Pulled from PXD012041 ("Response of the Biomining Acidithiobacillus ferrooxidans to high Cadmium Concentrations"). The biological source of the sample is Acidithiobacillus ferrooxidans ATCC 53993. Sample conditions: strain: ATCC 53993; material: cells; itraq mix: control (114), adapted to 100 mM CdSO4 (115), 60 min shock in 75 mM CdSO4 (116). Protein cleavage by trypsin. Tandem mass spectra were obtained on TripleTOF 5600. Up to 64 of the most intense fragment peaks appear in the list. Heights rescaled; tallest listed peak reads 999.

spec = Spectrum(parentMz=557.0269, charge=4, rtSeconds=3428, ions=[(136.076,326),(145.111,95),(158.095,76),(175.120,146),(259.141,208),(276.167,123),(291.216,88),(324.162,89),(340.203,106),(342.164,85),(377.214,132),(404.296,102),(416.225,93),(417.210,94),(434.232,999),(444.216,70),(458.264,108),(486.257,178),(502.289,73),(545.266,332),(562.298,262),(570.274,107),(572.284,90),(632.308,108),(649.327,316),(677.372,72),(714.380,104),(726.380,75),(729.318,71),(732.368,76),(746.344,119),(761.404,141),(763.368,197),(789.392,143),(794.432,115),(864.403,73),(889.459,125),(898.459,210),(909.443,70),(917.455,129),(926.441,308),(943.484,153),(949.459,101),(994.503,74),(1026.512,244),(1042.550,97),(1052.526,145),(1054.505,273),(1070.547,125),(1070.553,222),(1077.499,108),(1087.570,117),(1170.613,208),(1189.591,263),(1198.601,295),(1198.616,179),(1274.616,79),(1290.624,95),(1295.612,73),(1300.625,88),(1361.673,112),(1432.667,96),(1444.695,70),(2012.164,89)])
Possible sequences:
1. [iTRAQ4plex]-HGFIDRAEQYTNSQGTTR [confident]
PTMs: an iTRAQ 4-plex tag on the N-terminus
Molecular formula: C91[13C]3H145N30[15N]O32
Calculated monoisotopic mass: 2224.0743 Da
Intensity explained: 51%
Measured neutral mass: 2224.078 Da
Interpreted peaks: 136.08 imm Y | 158.10 y(1)-NH3 | 175.12 y(1) | 259.14 y(2)-NH3 | 276.17 y(2) | 377.21 y(3) | 416.23 y(4)-H2O | 417.21 y(4)-NH3 | 434.23 y(4) | 458.26 a(3) | 486.26 b(3) | 545.27 y(5)-NH3 | 562.30 y(5) | 632.31 y(6)-NH3 | 649.33 y(6) | 714.38 b(5) | 746.34 y(7)-NH3 | 763.37 y(7) | 864.40 y(8) | 1042.55 a(8) | 1052.53 b(8)-H2O | 1070.55 b(8) | 1170.61 a(9) | 1198.62 b(9) | 1361.67 b(10) | 1444.70 b(11)-H2O